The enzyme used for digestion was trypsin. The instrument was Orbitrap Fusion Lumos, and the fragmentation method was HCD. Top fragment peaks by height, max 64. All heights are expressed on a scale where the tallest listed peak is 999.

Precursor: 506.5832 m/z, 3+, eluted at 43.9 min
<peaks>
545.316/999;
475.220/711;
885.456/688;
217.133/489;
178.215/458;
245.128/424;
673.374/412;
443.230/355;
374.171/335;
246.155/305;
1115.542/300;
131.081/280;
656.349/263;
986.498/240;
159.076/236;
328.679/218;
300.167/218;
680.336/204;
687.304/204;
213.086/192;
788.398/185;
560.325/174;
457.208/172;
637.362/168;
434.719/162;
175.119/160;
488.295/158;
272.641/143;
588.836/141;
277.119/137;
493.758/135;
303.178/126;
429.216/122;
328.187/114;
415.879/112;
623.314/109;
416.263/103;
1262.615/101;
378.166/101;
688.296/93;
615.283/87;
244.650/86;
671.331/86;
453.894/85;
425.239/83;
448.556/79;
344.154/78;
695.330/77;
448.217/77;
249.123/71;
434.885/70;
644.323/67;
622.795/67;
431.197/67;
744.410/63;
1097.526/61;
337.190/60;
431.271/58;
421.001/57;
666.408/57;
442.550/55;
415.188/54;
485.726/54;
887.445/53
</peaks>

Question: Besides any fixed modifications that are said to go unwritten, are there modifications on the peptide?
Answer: Yes, record a diglycine remnant of ubiquitin on K11.

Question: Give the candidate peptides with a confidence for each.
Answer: GTPFETPDQGK[GG]AR (0.99)

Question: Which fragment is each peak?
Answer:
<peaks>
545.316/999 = y4;
475.220/711 = int. TPFE;
885.456/688 = y7;
217.133/489 = int. PF-CO;
178.215/458 = ?;
245.128/424 = int. PF;
673.374/412 = y5;
443.230/355 = y7^2;
374.171/335 = int. PFE;
246.155/305 = y2;
1115.542/300 = y9;
131.081/280 = a2;
656.349/263 = y5-NH3;
986.498/240 = y8;
159.076/236 = b2;
328.679/218 = y5-NH3^2;
300.167/218 = int. GK[GG];
680.336/204 = y11^2;
687.304/204 = ?;
213.086/192 = int. PD;
788.398/185 = y6;
560.325/174 = ?;
457.208/172 = ?;
637.362/168 = ?;
434.719/162 = y7-NH3^2;
175.119/160 = y1;
488.295/158 = y3;
272.641/143 = ?;
588.836/141 = ?;
277.119/137 = int. FE;
493.758/135 = y8^2;
303.178/126 = ?;
429.216/122 = ?;
328.187/114 = ?;
415.879/112 = ?;
623.314/109 = ?;
416.263/103 = ?;
1262.615/101 = y10;
378.166/101 = int. FET;
688.296/93 = ?;
615.283/87 = b6-H2O;
244.650/86 = y3^2;
671.331/86 = y11-H2O^2;
453.894/85 = y11^3;
425.239/83 = ?;
448.556/79 = ?;
344.154/78 = ?;
695.330/77 = ?;
448.217/77 = ?;
249.123/71 = int. FE-CO;
434.885/70 = ?;
644.323/67 = ?;
622.795/67 = y10-H2O^2;
431.197/67 = ?;
744.410/63 = ?;
1097.526/61 = y9-H2O;
337.190/60 = y5^2;
431.271/58 = ?;
421.001/57 = ?;
666.408/57 = ?;
442.550/55 = ?;
415.188/54 = ?;
485.726/54 = ?;
887.445/53 = ?
</peaks>